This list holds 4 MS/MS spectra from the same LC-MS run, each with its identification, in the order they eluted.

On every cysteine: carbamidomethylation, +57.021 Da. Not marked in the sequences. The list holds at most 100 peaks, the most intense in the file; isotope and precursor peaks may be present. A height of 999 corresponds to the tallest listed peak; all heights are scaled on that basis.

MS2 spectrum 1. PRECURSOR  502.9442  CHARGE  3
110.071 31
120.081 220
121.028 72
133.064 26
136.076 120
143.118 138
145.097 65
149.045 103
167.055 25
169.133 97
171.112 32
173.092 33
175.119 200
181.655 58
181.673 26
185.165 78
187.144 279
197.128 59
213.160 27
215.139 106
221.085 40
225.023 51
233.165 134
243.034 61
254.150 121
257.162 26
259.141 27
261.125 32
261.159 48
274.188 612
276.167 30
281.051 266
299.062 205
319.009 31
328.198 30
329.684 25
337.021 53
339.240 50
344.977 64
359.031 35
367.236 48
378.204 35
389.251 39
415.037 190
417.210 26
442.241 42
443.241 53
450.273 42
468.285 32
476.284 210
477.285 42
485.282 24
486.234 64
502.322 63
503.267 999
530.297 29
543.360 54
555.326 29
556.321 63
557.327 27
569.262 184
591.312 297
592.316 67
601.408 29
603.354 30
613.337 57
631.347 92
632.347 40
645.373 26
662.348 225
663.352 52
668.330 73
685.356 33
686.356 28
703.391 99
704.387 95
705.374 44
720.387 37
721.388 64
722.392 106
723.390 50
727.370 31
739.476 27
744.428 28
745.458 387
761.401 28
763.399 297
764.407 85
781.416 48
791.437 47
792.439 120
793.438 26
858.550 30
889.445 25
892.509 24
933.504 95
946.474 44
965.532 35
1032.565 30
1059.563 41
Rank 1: TLYPVGITADSLTR - 0.99
Calculated mass: 1505.8090 Da | Share of listed intensity explained: 32% | Stretches of unproven order: none
Peak labels:
  136.076 imm. Y
  175.119 y1
  187.144 a2
  197.128 b2-H2O
  215.139 b2
  254.150 internal-PVG
  259.141 y2-NH3
  276.167 y2
  367.236 internal-PVGI
  378.204 b3
  389.251 y3
  468.285 internal-PVGIT
  476.284 y4
  477.285 y4+i
  556.321 b5-H2O
  557.327 b5-H2O+i
  591.312 y5
  592.316 y5+i
  603.354 a6
  613.337 b6-H2O
  631.347 b6
  632.347 b6+i
  662.348 y6
  663.352 y6+i
  703.391 y13^2
  744.428 b7
  763.399 y7
  764.407 y7+i
  933.504 y9
  1032.565 y10

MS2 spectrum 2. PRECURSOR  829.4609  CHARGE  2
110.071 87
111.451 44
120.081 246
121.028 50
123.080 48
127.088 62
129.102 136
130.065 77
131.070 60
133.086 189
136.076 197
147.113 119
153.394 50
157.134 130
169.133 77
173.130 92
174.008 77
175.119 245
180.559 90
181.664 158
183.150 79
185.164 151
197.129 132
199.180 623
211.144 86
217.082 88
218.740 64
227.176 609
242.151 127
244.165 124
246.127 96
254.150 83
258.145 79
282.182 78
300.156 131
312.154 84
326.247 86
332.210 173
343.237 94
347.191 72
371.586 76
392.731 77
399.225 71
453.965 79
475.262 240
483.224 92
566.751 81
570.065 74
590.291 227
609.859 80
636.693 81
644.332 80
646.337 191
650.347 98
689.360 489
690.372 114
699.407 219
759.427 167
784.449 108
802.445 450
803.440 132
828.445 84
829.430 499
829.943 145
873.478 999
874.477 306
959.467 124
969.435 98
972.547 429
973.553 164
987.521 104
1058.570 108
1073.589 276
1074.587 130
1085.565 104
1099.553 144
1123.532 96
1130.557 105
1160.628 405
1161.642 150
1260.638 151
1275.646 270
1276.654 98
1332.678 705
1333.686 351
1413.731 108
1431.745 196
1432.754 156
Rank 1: ILVGDSTVAIVDTAAGR - 0.99
Calculated mass: 1656.9046 Da | Share of listed intensity explained: 52% | Stretches of unproven order: T13-G16
Peak labels:
  175.119 y1
  199.180 a2
  217.082 internal-DT
  227.176 b2
  326.247 b3
  399.225 internal-AIVD
  475.262 y5
  590.291 y6
  689.360 y7
  802.445 y8
  873.478 y9
  874.477 y9+i
  972.547 y10
  973.553 y10+i
  1073.589 y11
  1074.587 y11+i
  1160.628 y12
  1161.642 y12+i
  1275.646 y13
  1276.654 y13+i
  1332.678 y14
  1333.686 y14+i
  1413.731 y15-H2O
  1431.745 y15
  1432.754 y15+i

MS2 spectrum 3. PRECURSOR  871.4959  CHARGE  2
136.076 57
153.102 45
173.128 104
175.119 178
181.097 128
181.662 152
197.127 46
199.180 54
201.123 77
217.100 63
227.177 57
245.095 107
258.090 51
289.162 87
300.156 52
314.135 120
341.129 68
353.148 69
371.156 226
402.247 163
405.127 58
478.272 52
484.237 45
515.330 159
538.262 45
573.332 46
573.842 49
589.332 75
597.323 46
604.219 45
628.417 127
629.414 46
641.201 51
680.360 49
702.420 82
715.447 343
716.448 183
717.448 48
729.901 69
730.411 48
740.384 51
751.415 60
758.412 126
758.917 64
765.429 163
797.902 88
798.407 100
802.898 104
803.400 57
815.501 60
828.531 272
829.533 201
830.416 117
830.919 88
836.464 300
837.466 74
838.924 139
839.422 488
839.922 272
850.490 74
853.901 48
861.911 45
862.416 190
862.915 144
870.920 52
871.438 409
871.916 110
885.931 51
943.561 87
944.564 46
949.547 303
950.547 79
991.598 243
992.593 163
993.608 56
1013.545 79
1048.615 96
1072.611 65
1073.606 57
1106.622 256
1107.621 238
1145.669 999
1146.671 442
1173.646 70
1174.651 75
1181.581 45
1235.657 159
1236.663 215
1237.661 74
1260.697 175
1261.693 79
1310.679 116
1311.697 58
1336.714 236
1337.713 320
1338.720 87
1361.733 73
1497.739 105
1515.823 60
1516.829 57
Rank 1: LLGPTDPVLASTVFGVR - 0.99
Calculated mass: 1740.9774 Da | Share of listed intensity explained: 31% | Stretches of unproven order: S11-V13, F14-V16
Peak labels:
  175.119 y1
  199.180 a2
  227.177 b2
  314.135 internal-PTD
  371.156 internal-GPTD
  478.272 y4
  573.332 y11^2
  597.323 b6
  729.901 y14^2
  758.412 y15^2
  758.917 y15^2+i
  765.429 y7
  836.464 y8
  837.466 y8+i
  949.547 y9
  950.547 y9+i
  1048.615 y10
  1145.669 y11
  1146.671 y11+i
  1260.697 y12
  1261.693 y12+i
  1361.733 y13
  1515.823 y15
  1516.829 y15+i
Apparently also in the isolation window: M[+15.9949]PCTEDYLSLILNR/2 at m/z 870.92, with b2 245.095, y2 289.162, y3 402.247, b3 405.127, y4 515.330, y5 628.417, y6 715.447, y7 828.531, y8 991.598, y9 1106.622, y10 1235.657, y11 1336.714

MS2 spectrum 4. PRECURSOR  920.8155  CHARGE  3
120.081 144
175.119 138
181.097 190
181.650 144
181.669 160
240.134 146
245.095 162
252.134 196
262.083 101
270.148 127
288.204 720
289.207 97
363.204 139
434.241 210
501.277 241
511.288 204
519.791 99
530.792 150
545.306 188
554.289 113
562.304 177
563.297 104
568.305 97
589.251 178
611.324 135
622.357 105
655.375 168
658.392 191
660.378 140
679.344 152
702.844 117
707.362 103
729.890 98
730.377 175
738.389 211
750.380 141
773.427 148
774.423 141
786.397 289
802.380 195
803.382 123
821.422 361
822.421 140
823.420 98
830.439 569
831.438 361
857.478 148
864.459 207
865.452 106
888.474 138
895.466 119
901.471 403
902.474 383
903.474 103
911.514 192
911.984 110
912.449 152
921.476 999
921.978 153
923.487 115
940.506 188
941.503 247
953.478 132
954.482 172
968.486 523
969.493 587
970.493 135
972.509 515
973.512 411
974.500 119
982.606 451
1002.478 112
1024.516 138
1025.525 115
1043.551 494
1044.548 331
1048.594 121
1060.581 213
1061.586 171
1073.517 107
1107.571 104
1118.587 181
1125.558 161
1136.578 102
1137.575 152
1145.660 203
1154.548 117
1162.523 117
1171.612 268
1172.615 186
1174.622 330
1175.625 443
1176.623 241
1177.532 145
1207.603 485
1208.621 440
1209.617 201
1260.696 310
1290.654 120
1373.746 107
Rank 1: AELVHEAAFPAAPTALQAAAGDIAADIR - 0.99
Calculated mass: 2759.4242 Da | Share of listed intensity explained: 45% | Stretches of unproven order: A1-V4, H5-E6, P10-A11, P13-L16, A24-D26
Peak labels:
  120.081 imm. F
  175.119 y1
  240.134 internal-PAA
  252.134 internal-APT-H2O
  270.148 internal-APT
  288.204 y2
  289.207 y2+i
  511.288 internal-PTALQ
  545.306 y5
  658.392 y6
  679.344 b6
  750.380 b7
  773.427 y7
  774.423 y7+i
  821.422 b8
  822.421 b8+i
  823.420 b8+2i
  830.439 y8
  831.438 y8+i
  888.474 y19-NH3^2
  901.471 y9
  902.474 y9+i
  903.474 y9+2i
  968.486 b9
  969.493 b9+i
  970.493 b9+2i
  972.509 y10
  973.512 y10+i
  1043.551 y11
  1044.548 y11+i
  1136.578 b11
  1171.612 y12
  1172.615 y12+i
  1174.622 y24^2
  1207.603 b12

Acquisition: Sample origin: Mycobacterium tuberculosis H37Rv. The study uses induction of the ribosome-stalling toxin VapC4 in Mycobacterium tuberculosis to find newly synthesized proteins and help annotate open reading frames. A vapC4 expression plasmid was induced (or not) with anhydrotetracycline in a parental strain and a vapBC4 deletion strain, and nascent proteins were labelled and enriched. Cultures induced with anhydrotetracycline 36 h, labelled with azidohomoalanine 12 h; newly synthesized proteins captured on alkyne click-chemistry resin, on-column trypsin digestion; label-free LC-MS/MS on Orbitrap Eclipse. The digestion used trypsin. The instrument used was Orbitrap Eclipse.